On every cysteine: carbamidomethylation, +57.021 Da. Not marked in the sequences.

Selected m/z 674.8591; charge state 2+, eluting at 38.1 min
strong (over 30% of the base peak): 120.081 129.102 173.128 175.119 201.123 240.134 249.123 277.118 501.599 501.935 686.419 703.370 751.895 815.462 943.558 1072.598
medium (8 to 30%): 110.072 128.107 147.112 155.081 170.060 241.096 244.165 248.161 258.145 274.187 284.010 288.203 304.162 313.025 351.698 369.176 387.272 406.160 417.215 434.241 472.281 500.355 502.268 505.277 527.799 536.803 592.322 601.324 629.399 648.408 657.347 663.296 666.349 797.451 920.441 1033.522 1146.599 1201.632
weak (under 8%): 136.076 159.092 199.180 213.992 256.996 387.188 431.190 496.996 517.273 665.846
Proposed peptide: FEEKEGELLVR
Confidence: 99%
Error: +0.2 ppm
Share of listed intensity explained: 52%
Bonds covered: 10 of 10
Protein: Malonate--CoA ligase ACSF3, mitochondrial (ACSF3, Q4G176)
Protein positions: 418-428
Species: Homo sapiens
Order not shown by the fragments: none
Ion assignments: 120.081 -> F immonium, 175.119 -> y1, 240.134 -> int EK-H2O, 249.123 -> a2, 258.145 -> int EK, 274.187 -> y2, 277.118 -> b2, 369.176 -> int EEK-H2O, 387.188 -> int EEK, 387.272 -> y3, 406.160 -> b3, 472.281 -> y8^2, 500.355 -> y4, 527.799 -> y9-H2O^2, 536.803 -> y9^2, 592.322 -> y10-H2O^2, 601.324 -> y10^2, 629.399 -> y5, 663.296 -> b5, 666.349 -> prec-NH3^2, 686.419 -> y6, 797.451 -> y7-H2O, 815.462 -> y7, 943.558 -> y8, 1072.598 -> y9, 1201.632 -> y10

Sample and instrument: Sample species: Homo sapiens. Ions fragmented via HCD.